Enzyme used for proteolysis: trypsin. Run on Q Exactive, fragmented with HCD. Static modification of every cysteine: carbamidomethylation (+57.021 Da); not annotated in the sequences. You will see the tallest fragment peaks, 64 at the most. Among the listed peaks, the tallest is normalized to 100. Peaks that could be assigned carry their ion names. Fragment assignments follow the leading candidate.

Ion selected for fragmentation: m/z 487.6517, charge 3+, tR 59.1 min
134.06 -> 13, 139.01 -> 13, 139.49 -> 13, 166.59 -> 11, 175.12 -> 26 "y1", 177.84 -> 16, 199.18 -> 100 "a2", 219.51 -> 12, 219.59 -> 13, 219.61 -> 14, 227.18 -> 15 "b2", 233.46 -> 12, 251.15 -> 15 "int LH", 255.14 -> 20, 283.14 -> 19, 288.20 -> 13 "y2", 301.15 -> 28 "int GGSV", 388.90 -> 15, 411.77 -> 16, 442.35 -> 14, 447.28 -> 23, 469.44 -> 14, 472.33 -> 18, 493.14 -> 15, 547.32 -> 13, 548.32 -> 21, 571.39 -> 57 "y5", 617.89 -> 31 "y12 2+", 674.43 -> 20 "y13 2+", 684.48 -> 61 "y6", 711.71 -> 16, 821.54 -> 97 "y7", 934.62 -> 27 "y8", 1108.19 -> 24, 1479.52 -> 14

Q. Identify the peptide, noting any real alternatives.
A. ILGGSVLHLVLALR 0.99

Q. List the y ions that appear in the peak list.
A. y1, y2, y5, y6, y7, y8, y12 and y13.